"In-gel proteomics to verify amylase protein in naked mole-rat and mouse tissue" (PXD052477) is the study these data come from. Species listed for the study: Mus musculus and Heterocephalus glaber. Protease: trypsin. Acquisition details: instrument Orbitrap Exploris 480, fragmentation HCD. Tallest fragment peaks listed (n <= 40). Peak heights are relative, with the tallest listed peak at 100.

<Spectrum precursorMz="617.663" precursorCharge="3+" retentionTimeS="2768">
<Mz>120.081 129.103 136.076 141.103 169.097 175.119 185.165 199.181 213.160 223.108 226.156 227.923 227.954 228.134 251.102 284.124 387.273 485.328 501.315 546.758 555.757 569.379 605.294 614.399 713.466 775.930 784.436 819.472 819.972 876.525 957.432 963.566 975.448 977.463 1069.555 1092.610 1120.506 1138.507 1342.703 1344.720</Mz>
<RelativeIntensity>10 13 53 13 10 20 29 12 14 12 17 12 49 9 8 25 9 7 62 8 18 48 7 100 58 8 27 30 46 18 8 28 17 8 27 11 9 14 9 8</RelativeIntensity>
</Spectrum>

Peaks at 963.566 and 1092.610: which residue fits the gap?
Gap of 129.044 observed, consistent with residue mass 129.043 for glutamate (E).

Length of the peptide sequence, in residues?
Number of residues: 16.

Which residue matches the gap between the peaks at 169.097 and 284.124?
They sit 115.027 apart, and that matches aspartate (D) (residue mass 115.027).

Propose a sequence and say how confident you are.
PADPKSYESYVLNIVR (0.99)

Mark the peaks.
| m/z | ion |
|---|---|
| 175.12 | y1 |
| 387.27 | y3 |
| 501.32 | y4 |
| 614.40 | y5 |
| 713.47 | y6 |
| 876.53 | y7 |
| 963.57 | y8 |
| 1092.61 | y9 |
| 1342.70 | y11 |
| 784.44 | y13^2 |
| 169.10 | b2 |
| 284.12 | b3 |
| 975.45 | b9 |
| 1138.51 | b10 |
| 957.43 | b9-H2O |
| 1120.51 | b10-H2O |
| 141.10 | a2 |
| 185.17 | internal-VL-CO |
| 213.16 | internal-VL |
| 223.11 | internal-SY-CO |
| 226.16 | internal-PK |
| 228.13 | internal-LN |
| 251.10 | internal-SY |
| 605.29 | internal-PKSYE |
| 136.08 | imm(Y) |